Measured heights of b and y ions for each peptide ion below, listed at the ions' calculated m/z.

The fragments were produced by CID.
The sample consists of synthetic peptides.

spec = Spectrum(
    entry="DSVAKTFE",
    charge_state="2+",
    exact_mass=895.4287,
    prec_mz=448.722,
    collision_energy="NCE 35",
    mz_values=[148.060, 203.066, 251.137, 295.129, 302.135, 347.692, 373.172, 375.195, 391.208, 396.177, 501.267, 524.271, 595.309, 602.314, 694.377, 749.383],
    intensity_values=[7, 14, 1, 4, 14, 13, 7, 2, 2, 4, 3, 16, 100, 2, 41, 17],
    annotation=["y1", "b2", "b5^2+", "y2", "b3", "y6^2+", "b4", "b7^2+", "y7^2+", "y3", "b5", "y4", "y5", "b6", "y6", "b7"]
)

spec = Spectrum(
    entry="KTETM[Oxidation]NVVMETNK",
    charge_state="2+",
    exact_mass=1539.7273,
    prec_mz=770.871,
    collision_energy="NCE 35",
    mz_values=[261.156, 359.193, 362.203, 460.240, 491.246, 591.778, 607.276, 622.286, 640.797, 656.300, 697.818, 706.823, 721.319, 820.387, 919.455, 934.466, 1050.496, 1081.502, 1179.538, 1182.549, 1280.586, 1311.592, 1394.629, 1412.640],
    intensity_values=[21, 7, 43, 14, 21, 14, 14, 71, 21, 50, 29, 57, 100, 36, 64, 21, 36, 14, 43, 29, 21, 29, 21, 57],
    annotation=["y2", "b3", "y3", "b4", "y4", "y10^2+", "b5", "y5", "b11^2+", "y11^2+", "b12^2+", "y12^2+", "b6", "b7", "b8", "y8", "b9", "y9", "b10", "y10", "b11", "y11", "b12", "y12"]
)

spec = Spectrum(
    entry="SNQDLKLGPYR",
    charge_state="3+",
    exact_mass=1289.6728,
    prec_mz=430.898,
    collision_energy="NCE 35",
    mz_values=[175.119, 202.082, 218.121, 246.632, 303.174, 330.141, 338.182, 343.677, 367.221, 400.219, 423.763, 435.235, 445.168, 481.277, 492.257, 545.306, 558.252, 602.328, 605.341, 686.347, 799.431, 856.452],
    intensity_values=[4, 25, 16, 12, 16, 5, 7, 4, 15, 7, 68, 34, 21, 46, 43, 100, 9, 18, 25, 5, 2, 1],
    annotation=["y1", "b2", "y3^2+", "y4^2+", "y5^2+", "b3", "y2", "b6^2+", "y6^2+", "b7^2+", "y7^2+", "y3", "b4", "y8^2+", "y4", "y9^2+", "b5", "y10^2+", "y5", "b6", "b7", "b8"]
)

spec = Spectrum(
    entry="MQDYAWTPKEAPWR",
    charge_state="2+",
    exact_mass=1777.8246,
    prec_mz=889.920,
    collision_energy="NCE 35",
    mz_values=[260.106, 361.198, 375.133, 442.243, 458.251, 492.767, 529.288, 538.197, 561.258, 585.806, 609.234, 621.325, 658.331, 702.857, 709.824, 760.370, 786.426, 795.313, 802.864, 824.399, 883.478, 896.361, 984.526, 1121.508, 1170.605, 1241.643, 1250.551, 1321.588, 1404.706, 1519.733, 1604.720],
    intensity_values=[3, 3, 11, 10, 17, 3, 54, 6, 4, 3, 10, 7, 14, 65, 6, 31, 24, 17, 6, 15, 100, 7, 97, 1, 75, 36, 25, 14, 7, 15, 1],
    annotation=["b2", "y2", "b3", "y7^2+", "y3", "y8^2+", "y4", "b4", "b9^2+", "y9^2+", "b5", "y10^2+", "y5", "y11^2+", "b12^2+", "y12^2+", "y6", "b6", "b13^2+", "y13^2+", "y7", "b7", "y8", "b9", "y9", "y10", "b10", "b11", "y11", "y12", "b13"]
)

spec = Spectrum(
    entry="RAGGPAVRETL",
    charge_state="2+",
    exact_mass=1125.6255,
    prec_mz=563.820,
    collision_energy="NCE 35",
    mz_values=[233.150, 285.167, 342.188, 383.228, 439.241, 447.749, 485.769, 498.273, 510.278, 518.293, 609.347, 617.362, 785.452, 842.473, 899.495, 970.532],
    intensity_values=[12, 4, 12, 68, 32, 72, 16, 100, 32, 8, 68, 8, 12, 8, 32, 48],
    annotation=["y2", "b3", "b4", "b8^2+", "b5", "b9^2+", "y10^2+", "b10^2+", "b6", "y4", "b7", "y5", "y7", "y8", "y9", "y10"]
)

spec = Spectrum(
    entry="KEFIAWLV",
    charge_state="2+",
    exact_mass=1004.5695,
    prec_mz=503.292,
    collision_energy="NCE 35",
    mz_values=[231.170, 258.145, 388.211, 405.213, 417.250, 444.753, 488.287, 518.297, 589.334, 601.371, 748.439, 775.414, 877.482, 888.498],
    intensity_values=[37, 6, 16, 6, 25, 99, 48, 33, 29, 6, 4, 100, 2, 67],
    annotation=["y2", "b2", "b6^2+", "b3", "y3", "b7^2+", "y4", "b4", "b5", "y5", "y6", "b6", "y7", "b7"]
)

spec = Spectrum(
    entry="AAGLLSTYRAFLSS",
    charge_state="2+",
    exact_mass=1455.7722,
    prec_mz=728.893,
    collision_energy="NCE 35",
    mz_values=[306.166, 313.187, 426.271, 453.234, 467.261, 502.780, 513.303, 524.271, 572.803, 576.314, 614.351, 629.346, 632.856, 657.856, 676.372, 680.373, 693.375, 777.414, 843.436, 933.515, 944.484, 1004.552, 1031.516, 1144.600, 1151.621, 1264.705],
    intensity_values=[8, 9, 16, 5, 8, 2, 4, 6, 2, 38, 13, 4, 100, 11, 80, 16, 15, 28, 15, 20, 15, 23, 44, 20, 60, 30],
    annotation=["y3", "b4", "b5", "y4", "b9^2+", "b10^2+", "b6", "y5", "y10^2+", "b11^2+", "b7", "y11^2+", "b12^2+", "y12^2+", "b13^2+", "y6", "y13^2+", "b8", "y7", "b9", "y8", "b10", "y9", "y10", "b11", "b12"]
)

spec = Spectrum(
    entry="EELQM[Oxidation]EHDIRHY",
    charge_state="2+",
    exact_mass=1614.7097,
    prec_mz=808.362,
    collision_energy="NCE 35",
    mz_values=[319.140, 475.241, 558.748, 571.245, 588.325, 622.777, 647.271, 679.320, 703.352, 717.825, 776.313, 840.411, 913.372, 969.454, 1028.399, 1116.489, 1141.483, 1297.584],
    intensity_values=[5, 9, 2, 1, 23, 2, 13, 18, 17, 16, 100, 11, 4, 4, 17, 4, 5, 5],
    annotation=["y2", "y3", "y8^2+", "b9^2+", "y4", "y9^2+", "b5", "y10^2+", "y5", "b11^2+", "b6", "y6", "b7", "y7", "b8", "y8", "b9", "b10"]
)